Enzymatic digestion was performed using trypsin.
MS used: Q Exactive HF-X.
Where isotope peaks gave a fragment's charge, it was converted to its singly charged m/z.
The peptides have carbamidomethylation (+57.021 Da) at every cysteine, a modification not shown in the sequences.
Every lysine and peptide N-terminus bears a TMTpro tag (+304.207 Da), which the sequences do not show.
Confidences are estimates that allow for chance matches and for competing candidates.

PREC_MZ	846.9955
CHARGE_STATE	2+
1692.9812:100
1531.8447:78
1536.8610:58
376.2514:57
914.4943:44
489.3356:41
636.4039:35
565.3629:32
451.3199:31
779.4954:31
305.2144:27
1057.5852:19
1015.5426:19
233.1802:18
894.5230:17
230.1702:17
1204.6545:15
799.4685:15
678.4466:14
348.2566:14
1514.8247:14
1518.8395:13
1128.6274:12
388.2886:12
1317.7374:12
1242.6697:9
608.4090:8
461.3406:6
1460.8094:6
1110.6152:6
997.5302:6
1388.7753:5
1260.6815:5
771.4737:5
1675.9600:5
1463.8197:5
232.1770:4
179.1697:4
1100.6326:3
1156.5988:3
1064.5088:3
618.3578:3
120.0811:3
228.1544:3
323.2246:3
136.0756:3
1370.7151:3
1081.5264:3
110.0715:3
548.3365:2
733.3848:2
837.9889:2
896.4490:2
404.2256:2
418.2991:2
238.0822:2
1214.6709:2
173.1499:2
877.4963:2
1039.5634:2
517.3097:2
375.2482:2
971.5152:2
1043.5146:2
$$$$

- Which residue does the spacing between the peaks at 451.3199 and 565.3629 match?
  Observed difference: 114.0430. Matching residue: asparagine (N). Residue mass: 114.0429.

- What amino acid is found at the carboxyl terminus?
  Lysine, K.

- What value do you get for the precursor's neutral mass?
  Result 1691.976 Da; calc: (m/z − 1.00728) × 2.

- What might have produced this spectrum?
  ALFYDTLNK (confidence 99%)

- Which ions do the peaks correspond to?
  precursor at 1692.9812, b1 at 376.2514, b5 at 914.4943, b2 at 489.3356, b3 at 636.4039, y2 at 565.3629, y1 at 451.3199, y4 at 779.4954, intact tag at 305.2144, y6 at 1057.5852, b6 at 1015.5426, y5 at 894.5230, y7 at 1204.6545, b4 at 799.4685, y3 at 678.4466, a1 at 348.2566, b7 at 1128.6274, y8 at 1317.7374, b8 at 1242.6697, a3 at 608.4090, a2 at 461.3406, b7-H2O at 1110.6152, b6-H2O at 997.5302, a4 at 771.4737, a7 at 1100.6326, imm. F at 120.0811, imm. Y at 136.0756, y2-NH3 at 548.3365, precursor-H2O++ at 837.9889, a8 at 1214.6709, y5-NH3 at 877.4963